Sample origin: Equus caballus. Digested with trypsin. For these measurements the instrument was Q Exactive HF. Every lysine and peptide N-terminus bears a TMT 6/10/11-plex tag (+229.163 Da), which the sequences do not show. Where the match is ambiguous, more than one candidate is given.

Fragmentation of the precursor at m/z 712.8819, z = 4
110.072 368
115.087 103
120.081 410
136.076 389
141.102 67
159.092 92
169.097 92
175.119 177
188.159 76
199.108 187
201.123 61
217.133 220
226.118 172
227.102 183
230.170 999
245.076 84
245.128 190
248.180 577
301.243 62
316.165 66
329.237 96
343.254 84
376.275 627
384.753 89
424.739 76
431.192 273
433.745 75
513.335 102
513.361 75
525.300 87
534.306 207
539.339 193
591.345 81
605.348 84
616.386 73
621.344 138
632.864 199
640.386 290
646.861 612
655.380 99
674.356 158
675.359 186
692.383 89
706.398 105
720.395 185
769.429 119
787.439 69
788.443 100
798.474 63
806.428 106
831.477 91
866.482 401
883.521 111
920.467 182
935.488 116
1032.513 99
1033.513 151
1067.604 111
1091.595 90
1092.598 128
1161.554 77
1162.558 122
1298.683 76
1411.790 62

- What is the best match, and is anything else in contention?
  #1 VRAEPTPSPQFPFADIPETYK | 99%

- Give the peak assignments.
  120.081 imm. F, 136.076 imm. Y, 230.170 intact tag, 301.243 a1, 316.165 internal-PFA, 329.237 b1, 376.275 y1, 424.739 y5-H2O++, 431.192 internal-PFAD, 433.745 y5++, 525.300 b8-H2O++, 534.306 b8++, 539.339 y2, 640.386 y3, 646.861 b10++, 720.395 b11++, 769.429 y4, 866.482 y5, 883.521 b6, 935.488 b15++, 1067.604 b8

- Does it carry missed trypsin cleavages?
  Cleavage did not occur after R2; the total is 1.

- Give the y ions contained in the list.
  y1, y2, y3, y4 and y5.

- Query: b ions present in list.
  b1, b6, b8, b10, b11 and b15.